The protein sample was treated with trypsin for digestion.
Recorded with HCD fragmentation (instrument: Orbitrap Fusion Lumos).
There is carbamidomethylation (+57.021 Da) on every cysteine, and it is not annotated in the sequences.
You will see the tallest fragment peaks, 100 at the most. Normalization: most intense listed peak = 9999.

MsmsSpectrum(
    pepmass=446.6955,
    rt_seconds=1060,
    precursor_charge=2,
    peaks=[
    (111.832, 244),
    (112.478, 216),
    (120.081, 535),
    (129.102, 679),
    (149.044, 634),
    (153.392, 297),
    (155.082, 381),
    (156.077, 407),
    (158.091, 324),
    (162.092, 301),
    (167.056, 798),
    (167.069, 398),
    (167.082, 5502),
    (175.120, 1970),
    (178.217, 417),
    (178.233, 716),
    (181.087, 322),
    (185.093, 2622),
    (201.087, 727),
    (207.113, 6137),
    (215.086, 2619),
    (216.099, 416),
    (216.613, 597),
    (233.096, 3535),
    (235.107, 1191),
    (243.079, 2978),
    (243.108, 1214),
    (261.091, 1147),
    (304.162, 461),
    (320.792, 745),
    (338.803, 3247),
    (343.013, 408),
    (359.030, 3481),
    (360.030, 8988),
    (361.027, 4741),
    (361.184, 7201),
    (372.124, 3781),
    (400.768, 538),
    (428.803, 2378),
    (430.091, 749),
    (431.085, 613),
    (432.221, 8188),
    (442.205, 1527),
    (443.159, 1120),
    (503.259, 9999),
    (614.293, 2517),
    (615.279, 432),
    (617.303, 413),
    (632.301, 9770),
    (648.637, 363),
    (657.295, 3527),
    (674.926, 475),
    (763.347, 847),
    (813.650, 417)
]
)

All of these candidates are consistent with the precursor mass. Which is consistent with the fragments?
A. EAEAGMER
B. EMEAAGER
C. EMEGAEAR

Answer: B

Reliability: 99%
Identified fragments: 503.259 -> y(5), 632.301 -> y(6), 432.221 -> y(4), 361.184 -> y(3), 372.124 -> b(3)-H2O, 233.096 -> a(2), 243.079 -> b(2)-H2O, 614.293 -> y(6)-H2O, 175.120 -> y(1), 261.091 -> b(2), 443.159 -> b(4)-H2O, 763.347 -> y(7), 201.087 -> internal EA, 216.613 -> y(4)++, 304.162 -> y(2), 615.279 -> y(6)-NH3, 158.091 -> y(1)-NH3